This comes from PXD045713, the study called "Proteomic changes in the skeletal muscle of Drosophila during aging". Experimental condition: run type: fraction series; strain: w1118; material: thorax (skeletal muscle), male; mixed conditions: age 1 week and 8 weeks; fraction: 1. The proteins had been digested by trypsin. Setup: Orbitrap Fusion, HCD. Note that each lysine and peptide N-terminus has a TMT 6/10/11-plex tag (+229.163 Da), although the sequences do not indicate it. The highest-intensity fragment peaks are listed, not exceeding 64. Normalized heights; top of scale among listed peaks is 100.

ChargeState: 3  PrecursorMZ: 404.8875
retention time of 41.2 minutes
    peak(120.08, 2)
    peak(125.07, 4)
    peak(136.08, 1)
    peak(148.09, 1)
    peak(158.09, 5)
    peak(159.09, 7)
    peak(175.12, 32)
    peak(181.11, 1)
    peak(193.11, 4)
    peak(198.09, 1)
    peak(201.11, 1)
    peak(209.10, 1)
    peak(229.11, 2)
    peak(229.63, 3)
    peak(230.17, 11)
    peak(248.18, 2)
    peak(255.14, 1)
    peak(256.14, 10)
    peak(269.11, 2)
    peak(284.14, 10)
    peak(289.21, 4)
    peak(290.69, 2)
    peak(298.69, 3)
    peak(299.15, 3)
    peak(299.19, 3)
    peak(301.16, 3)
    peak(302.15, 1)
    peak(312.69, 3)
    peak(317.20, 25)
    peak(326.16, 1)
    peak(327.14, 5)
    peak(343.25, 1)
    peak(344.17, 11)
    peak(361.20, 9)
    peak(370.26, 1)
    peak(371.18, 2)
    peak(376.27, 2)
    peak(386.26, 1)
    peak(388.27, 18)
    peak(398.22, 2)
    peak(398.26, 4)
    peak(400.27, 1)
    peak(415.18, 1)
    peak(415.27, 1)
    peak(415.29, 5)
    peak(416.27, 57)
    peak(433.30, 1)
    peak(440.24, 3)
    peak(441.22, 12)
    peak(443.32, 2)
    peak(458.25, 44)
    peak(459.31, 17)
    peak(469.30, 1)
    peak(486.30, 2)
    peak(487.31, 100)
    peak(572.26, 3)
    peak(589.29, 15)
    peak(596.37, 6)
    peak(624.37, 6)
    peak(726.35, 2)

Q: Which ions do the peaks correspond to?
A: 158.09 = y1-NH3; 159.09 = immonium W; 175.12 = y1; 181.11 = int. AH-CO; 209.10 = int. AH; 229.63 = y3++; 230.17 = tag ion; 256.14 = int. PW-CO; 269.11 = int. HM; 284.14 = int. PW; 289.21 = a1; 312.69 = b4++; 317.20 = b1; 344.17 = y2-NH3; 361.20 = y2; 388.27 = a2; 398.26 = b2-H2O; 415.18 = int. MPW; 416.27 = b2; 440.24 = y3-H2O; 441.22 = y3-NH3; 458.25 = y3; 459.31 = a3; 469.30 = b3-H2O; 487.31 = b3; 572.26 = y4-NH3; 589.29 = y4; 596.37 = a4; 624.37 = b4; 726.35 = y5

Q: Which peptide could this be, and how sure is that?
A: SVAHMPWR (almost certain, 99%)

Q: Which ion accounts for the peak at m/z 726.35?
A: Peak m/z 726.35 -> y5: the last 5 residues (HMPWR), charge 1+.